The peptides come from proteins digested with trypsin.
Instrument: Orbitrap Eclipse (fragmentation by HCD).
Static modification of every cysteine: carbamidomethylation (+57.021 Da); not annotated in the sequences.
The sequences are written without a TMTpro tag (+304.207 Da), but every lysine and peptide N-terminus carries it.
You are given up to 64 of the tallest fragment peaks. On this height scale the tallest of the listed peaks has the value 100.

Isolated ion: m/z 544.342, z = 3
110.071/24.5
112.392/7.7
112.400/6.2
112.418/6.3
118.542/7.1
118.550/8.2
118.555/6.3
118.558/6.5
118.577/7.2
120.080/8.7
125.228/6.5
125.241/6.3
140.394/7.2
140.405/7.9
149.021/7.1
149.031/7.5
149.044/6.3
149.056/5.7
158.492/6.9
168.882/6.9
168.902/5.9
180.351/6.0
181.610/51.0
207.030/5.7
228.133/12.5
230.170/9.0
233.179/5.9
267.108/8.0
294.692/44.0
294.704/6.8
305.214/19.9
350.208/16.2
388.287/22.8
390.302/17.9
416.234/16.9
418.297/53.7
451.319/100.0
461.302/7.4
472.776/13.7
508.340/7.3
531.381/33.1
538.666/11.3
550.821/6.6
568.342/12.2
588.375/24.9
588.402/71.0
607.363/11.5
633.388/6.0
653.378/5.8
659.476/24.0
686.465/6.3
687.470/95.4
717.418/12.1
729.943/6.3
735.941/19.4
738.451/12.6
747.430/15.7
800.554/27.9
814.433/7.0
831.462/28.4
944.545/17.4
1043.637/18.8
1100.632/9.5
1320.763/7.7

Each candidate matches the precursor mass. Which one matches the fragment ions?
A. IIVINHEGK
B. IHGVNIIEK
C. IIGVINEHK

Candidate C.

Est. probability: 0.99
Annotated peaks:
  110.07 H immonium
  228.13 internal IN
  267.11 internal EH
  294.69 y2(2+)
  305.21 intact tag
  350.21 y3-18(2+)
  390.30 a1
  416.23 y4(2+)
  418.30 b1
  451.32 y1
  472.78 y5(2+)
  531.38 b2
  538.67 precursor-17(3+)
  550.82 y7(2+)
  588.38 y2
  588.40 b3
  607.36 y8(2+)
  659.48 a4
  687.47 b4
  717.42 y3
  800.55 b5
  814.43 y4-17
  831.46 y4
  944.55 y5
  1043.64 b7
  1100.63 y7